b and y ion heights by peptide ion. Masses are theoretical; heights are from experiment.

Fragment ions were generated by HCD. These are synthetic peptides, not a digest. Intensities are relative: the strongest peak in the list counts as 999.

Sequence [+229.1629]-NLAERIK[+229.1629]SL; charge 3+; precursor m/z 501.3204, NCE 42
132.102 | 120 (y1)
219.134 | 170 (y2)
344.213 | 789 (b1)
407.243 | 310 (b5++)
423.292 | 270 (y5++)
457.297 | 999 (b2)
463.785 | 40 (b6++)
487.813 | 50 (y6++)
523.332 | 180 (y7++)
528.334 | 809 (b3)
576.392 | 779 (y3)
579.874 | 150 (y8++)
657.377 | 460 (b4)
689.476 | 300 (y4)
926.562 | 90 (b6)

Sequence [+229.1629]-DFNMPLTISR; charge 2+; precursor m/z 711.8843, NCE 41
175.119 | 470 (y1)
262.151 | 120 (y2)
295.187 | 40 (y5++)
345.197 | 529 (b1)
375.235 | 60 (y3)
476.283 | 70 (y4)
492.266 | 220 (b2)
589.367 | 30 (y5)
606.308 | 999 (b3)
686.420 | 270 (y6)
737.349 | 879 (b4)
817.460 | 90 (y7)
834.402 | 90 (b5)
931.503 | 90 (y8)
947.486 | 120 (b6)
1048.533 | 70 (b7)
1078.571 | 310 (y9)

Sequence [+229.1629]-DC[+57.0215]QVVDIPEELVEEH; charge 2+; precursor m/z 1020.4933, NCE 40
156.077 | 839 (y1)
285.119 | 110 (y2)
345.197 | 170 (b1)
414.162 | 90 (y3)
505.228 | 120 (b2)
513.230 | 50 (y4)
605.285 | 130 (y10++)
626.314 | 20 (y5)
633.286 | 390 (b3)
704.354 | 140 (y12++)
732.355 | 310 (b4)
831.423 | 150 (b5)
946.450 | 999 (b6)
981.452 | 10 (y8)
1059.534 | 240 (b7)
1285.630 | 10 (b9)
1414.672 | 20 (b10)

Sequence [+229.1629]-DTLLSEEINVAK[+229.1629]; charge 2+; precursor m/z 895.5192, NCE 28
345.197 | 509 (b1)
376.276 | 869 (y1)
446.245 | 420 (b2)
447.313 | 919 (y2)
546.381 | 290 (y3)
559.329 | 699 (b3)
660.424 | 679 (y4)
672.413 | 999 (b4)
759.445 | 310 (b5)
773.508 | 440 (y5)
888.488 | 450 (b6)
902.551 | 440 (y6)
1017.530 | 480 (b7)
1031.593 | 280 (y7)
1118.625 | 889 (y8)
1130.614 | 360 (b8)
1231.710 | 519 (y9)
1244.657 | 270 (b9)
1343.726 | 410 (b10)
1414.763 | 230 (b11)
1445.841 | 210 (y11)

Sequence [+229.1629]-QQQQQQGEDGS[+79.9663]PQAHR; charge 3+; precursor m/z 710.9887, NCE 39
175.119 | 380 (y1)
304.667 | 220 (y5++)
312.178 | 310 (y2)
358.229 | 549 (b1)
383.215 | 280 (y3)
486.287 | 909 (b2)
511.274 | 110 (y4)
567.222 | 40 (y10++)
608.326 | 739 (y5)
614.346 | 999 (b3)
742.405 | 679 (b4)
832.346 | 100 (y7)
870.463 | 360 (b5)
947.373 | 60 (y8)
998.522 | 100 (b6)
1055.543 | 40 (b7)
1133.437 | 60 (y10)
1184.586 | 30 (b8)

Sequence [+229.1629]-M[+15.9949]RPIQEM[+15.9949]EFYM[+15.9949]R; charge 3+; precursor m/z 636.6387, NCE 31
175.119 | 999 (y1)
267.157 | 200 (b2++)
372.225 | 67 (b4++)
436.255 | 133 (b5++)
485.218 | 200 (y3)
500.776 | 400 (b6++)
533.307 | 67 (b2)
632.286 | 599 (y4)
638.815 | 533 (b8++)
712.349 | 666 (b9++)
761.329 | 333 (y5)
766.355 | 266 (y11++)
793.881 | 666 (b10++)
867.399 | 200 (b11++)
908.364 | 200 (y6)
1165.465 | 133 (y8)
1375.602 | 67 (y10)

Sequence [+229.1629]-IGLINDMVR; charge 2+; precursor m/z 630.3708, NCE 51
175.119 | 999 (y1)
274.187 | 110 (y2)
343.254 | 330 (b1)
400.276 | 699 (b2)
405.228 | 420 (y3)
513.360 | 679 (b3)
520.255 | 40 (y4)
626.444 | 150 (b4)
634.298 | 20 (y5)
740.487 | 60 (b5)
747.382 | 10 (y6)
855.514 | 130 (b6)
917.487 | 20 (y8)

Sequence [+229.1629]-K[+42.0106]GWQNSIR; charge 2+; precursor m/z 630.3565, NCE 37
175.119 | 999 (y1)
288.203 | 140 (y2)
375.235 | 110 (y3)
386.221 | 140 (b4++)
400.276 | 589 (b1)
443.243 | 110 (b5++)
457.297 | 280 (b2)
486.759 | 140 (b6++)
489.278 | 90 (y4)
617.337 | 100 (y5)
643.377 | 420 (b3)
771.435 | 320 (b4)
803.416 | 80 (y6)
860.437 | 529 (y7)
885.478 | 240 (b5)
972.510 | 300 (b6)